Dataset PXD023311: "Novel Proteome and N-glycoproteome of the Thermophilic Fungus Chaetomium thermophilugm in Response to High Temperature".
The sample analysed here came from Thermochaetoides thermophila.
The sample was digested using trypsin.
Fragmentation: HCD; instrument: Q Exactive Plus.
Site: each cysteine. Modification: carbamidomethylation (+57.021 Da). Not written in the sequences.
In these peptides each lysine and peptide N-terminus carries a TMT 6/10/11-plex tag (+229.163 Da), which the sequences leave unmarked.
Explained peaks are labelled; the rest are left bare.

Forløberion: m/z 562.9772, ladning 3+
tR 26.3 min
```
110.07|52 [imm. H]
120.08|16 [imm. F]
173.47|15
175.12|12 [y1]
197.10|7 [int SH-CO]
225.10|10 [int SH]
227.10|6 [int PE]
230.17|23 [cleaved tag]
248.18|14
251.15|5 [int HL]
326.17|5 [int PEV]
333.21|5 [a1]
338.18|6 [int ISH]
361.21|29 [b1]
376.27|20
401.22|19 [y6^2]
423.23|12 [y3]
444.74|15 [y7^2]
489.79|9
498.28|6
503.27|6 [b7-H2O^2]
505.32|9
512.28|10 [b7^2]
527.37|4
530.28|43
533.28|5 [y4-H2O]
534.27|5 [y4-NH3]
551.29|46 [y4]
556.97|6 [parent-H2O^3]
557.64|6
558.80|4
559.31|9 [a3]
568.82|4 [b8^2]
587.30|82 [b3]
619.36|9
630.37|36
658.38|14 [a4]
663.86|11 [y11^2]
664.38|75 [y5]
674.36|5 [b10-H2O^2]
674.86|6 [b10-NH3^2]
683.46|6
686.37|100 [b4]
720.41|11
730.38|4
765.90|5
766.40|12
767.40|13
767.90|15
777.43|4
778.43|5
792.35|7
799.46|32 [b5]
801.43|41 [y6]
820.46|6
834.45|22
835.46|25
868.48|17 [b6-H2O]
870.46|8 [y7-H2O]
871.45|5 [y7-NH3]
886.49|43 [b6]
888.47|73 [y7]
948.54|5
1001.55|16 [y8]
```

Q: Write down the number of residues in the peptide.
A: 12 amino acid residues.

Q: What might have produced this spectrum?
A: MPEVISHLQTFR (99%)

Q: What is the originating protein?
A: Arp2/3 complex 34 kDa subunit (CTHT_0003440, G0RZM0, Chaetomium thermophilum), residues 255 to 266.

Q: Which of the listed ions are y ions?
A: y1, y3, y4, y5, y6, y7, y8 and y11.

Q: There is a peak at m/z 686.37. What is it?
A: The peak at m/z 686.37 comes from b4, that is, the first 4 residues (MPEV), charge 1+.